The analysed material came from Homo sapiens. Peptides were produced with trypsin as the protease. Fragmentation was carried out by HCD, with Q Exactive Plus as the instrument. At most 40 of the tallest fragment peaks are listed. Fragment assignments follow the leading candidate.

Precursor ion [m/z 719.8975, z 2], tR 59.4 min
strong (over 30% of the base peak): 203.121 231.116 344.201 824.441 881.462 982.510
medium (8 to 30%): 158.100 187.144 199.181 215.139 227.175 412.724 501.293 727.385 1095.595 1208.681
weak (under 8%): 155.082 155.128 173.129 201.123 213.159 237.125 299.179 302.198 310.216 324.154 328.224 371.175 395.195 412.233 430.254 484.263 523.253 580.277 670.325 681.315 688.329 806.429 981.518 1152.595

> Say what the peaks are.
155.128 is y1+; 302.198 is y2+; 430.254 is y3+; 501.293 is y4+; 727.385 is y6+; 824.441 is y7+; 412.724 is y7++; 881.462 is y8+; 982.510 is y9+; 1095.595 is y10+; 1208.681 is y11+; 231.116 is b2+; 344.201 is b3+; 484.263 is y4-NH3+; 806.429 is y7-H2O+; 203.121 is a2+; 155.082 is internal-GP; 187.144 is internal-IT-CO; 199.181 is internal-II-CO; 213.159 is internal-VI; 215.139 is internal-IT; 227.175 is internal-II; 324.154 is internal-PPE; 328.224 is internal-IIT; 395.195 is internal-PPEA; 523.253 is internal-PPEAQ; 670.325 is internal-PPEAQF

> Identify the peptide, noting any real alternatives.
MVIITGPPEAQFK(+8.01), very strong

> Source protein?
Insulin-like growth factor 2 mRNA-binding protein 1 (IGF2BP1, Q9NZI8), residues 453 to 465 (shared; other genes: 2).

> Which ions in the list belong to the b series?
b2 and b3.

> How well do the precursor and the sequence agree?
The expected m/z is 719.8963, making the error +1.6 ppm.